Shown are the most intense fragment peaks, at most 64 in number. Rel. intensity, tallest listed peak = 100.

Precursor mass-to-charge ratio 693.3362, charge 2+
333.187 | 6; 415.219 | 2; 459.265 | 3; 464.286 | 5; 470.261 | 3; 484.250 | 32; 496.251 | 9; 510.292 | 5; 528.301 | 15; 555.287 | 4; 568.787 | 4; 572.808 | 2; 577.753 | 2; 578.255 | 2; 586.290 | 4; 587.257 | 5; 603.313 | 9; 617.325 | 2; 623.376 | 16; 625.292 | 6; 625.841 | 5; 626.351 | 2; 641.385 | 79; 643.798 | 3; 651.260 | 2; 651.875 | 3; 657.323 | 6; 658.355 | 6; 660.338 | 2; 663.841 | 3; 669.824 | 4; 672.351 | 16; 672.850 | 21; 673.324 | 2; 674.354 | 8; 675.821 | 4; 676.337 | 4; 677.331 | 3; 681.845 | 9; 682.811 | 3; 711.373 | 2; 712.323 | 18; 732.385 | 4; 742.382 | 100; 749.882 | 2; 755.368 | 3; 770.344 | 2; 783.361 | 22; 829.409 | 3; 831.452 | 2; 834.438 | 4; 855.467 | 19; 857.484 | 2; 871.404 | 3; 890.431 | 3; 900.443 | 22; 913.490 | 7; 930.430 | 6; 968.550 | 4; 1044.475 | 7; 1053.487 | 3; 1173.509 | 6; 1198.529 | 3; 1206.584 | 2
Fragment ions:
| m/z | ion |
|---|---|
| 333.187 | y3+ |
| 496.251 | y4+ |
| 625.292 | y5+ |
| 712.323 | y6+ |
| 783.361 | y7+ |
| 930.430 | y8+ |
| 1044.475 | y9+ |
| 1173.509 | y10+ |
| 587.257 | y10++ |
| 643.798 | y11++ |
| 603.313 | b5+ |
| 674.354 | b6+ |
| 890.431 | b8+ |
| 1053.487 | b9+ |
| 578.255 | y10-H2O++ |
| 586.290 | b5-NH3+ |
| 657.323 | b6-NH3+ |
Proposed sequence: VLENFASEYSAR
Estimated probability: 99%
Mods: none; Theoretical neutral mass: 1384.6623 Da; Share of listed intensity explained: 22%; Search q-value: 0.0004

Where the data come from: The digestion used trypsin. Fragmentation by CID; spectra measured on LTQ Orbitrap Velos.